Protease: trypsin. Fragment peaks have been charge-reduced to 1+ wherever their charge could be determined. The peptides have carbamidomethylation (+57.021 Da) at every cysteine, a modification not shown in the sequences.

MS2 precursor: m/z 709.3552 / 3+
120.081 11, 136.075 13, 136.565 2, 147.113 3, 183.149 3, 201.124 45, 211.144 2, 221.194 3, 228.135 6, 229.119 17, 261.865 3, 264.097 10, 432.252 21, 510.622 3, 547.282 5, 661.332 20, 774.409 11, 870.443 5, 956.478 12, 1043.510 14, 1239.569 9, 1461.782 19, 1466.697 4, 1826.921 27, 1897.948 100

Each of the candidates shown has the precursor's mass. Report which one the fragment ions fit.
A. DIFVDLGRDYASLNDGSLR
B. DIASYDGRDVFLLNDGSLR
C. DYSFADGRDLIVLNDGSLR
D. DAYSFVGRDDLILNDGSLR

(B)

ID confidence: 99%
Ions assigned: 432.25 y4+, 547.28 y5+, 661.33 y6+, 774.41 y7+, 1461.78 y13+, 870.44 y15++, 1826.92 y16+, 1897.95 y17+, 229.12 b2+, 1239.57 b11+, 201.12 a2+, 228.14 internal-LN, 120.08 Imm-F, 136.08 Imm-Y